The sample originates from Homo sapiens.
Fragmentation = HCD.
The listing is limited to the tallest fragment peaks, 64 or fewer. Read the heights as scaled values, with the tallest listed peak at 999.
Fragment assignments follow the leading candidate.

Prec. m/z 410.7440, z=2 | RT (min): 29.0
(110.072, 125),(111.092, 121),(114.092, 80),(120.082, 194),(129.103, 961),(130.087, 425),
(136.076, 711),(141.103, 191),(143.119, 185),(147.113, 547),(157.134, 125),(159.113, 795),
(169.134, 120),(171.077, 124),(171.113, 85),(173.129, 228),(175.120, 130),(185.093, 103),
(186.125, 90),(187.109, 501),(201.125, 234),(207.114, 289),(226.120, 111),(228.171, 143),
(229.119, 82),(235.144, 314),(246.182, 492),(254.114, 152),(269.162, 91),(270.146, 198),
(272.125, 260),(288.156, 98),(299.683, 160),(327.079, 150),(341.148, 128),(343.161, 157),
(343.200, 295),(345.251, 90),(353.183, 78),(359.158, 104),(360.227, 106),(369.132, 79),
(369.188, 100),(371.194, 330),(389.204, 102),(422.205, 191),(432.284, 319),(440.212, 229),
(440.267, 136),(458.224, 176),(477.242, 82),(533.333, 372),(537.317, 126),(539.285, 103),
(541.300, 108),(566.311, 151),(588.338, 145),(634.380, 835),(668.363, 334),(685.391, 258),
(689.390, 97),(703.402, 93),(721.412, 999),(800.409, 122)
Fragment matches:
147.113 → y1
246.182 → y2
345.251 → y3
432.284 → y4
533.333 → y5
634.380 → y6
721.412 → y7
187.109 → b2
288.156 → b3
389.204 → b4
129.103 → y1-H2O
130.087 → y1-NH3
228.171 → y2-H2O
703.402 → y7-H2O
270.146 → b3-H2O
371.194 → b4-H2O
458.224 → b5-H2O
159.113 → a2
Call: VSTTSVVK (secure)
Modified residues: none
Calculated monoisotopic mass: 819.4702 Da
Error: +4.0 ppm
Matched intensity: 50%
Precursor neutral mass: 819.473 Da
Stretches of unproven order: none